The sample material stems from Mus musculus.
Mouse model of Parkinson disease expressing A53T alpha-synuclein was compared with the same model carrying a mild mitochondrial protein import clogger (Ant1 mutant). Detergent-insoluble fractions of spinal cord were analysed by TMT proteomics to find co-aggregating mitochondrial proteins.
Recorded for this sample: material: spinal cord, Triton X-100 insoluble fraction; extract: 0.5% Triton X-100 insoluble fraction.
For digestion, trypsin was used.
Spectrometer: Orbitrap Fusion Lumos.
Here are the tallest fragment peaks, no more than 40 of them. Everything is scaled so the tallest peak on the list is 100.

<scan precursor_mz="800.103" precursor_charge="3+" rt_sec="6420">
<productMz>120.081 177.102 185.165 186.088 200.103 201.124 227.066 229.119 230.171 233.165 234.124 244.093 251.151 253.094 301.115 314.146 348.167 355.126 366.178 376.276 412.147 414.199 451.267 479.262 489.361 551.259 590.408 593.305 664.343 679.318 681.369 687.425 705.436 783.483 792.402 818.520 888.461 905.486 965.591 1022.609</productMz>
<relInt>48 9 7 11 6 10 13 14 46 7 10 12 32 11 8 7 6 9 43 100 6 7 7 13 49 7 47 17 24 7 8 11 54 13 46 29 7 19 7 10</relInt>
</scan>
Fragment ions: 120.081 imm. F, 186.088 int. NA, 200.103 int. AQ, 201.124 int. DI-CO, 229.119 int. DI, 230.171 whole tag, 244.093 int. DQ, 251.151 b2, 253.094 int. HD, 301.115 int. DQG, 314.146 int. NAQ, 348.167 b3-H2O, 366.178 b3, 376.276 y1, 414.199 int. DINA, 451.267 a4, 479.262 b4, 489.361 y2, 590.408 y3, 593.305 b5, 664.343 b6, 687.425 y4-H2O, 705.436 y4, 792.402 b7, 818.520 y5, 888.461 b8-NH3, 905.486 b8, 965.591 y6, 1022.609 y7
Best candidate: LHDINAQLVEDQGFLDTLK[+229.1629]
Confidence in the match: very strong, 99%
Modified residues: a TMT 6/10/11-plex tag on K19
Share of listed intensity explained: 88%
Backbone bonds with an ion: 14 of 18
Neutral mass: 2397.287 Da